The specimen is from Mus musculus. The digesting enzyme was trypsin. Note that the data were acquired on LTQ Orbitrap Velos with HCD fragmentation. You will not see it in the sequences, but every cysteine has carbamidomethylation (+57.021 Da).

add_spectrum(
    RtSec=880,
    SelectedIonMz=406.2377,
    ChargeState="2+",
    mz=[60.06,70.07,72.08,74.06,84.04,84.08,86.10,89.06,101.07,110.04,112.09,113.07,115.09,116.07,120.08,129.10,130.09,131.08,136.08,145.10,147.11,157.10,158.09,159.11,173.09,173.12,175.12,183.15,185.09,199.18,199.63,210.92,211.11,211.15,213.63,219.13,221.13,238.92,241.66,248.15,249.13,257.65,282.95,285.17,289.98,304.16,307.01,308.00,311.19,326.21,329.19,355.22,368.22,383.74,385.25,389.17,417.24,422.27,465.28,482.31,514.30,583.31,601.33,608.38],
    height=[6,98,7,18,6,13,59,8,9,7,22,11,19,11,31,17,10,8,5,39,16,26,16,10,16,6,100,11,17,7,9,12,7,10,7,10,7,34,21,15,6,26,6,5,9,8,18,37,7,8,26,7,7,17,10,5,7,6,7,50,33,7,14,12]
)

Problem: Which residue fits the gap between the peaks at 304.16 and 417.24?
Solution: The distance between the peaks is 113.08, which fits the residue mass of leucine or isoleucine (L/I), 113.08.

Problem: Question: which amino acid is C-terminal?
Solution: Residue: arginine (R).

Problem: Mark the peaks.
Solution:
70.07,imm(P)
84.04,imm(E-H2O)
86.10,imm(L/I)
112.09,imm(R-NH3)
158.09,y1-NH3
175.12,y1
183.15,a2
211.15,b2
257.65,y4^2
304.16,y2
417.24,y3
514.30,y4
583.31,y5-H2O
601.33,y5

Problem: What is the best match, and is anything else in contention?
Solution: LPSPIER
Chance of being right: 0.95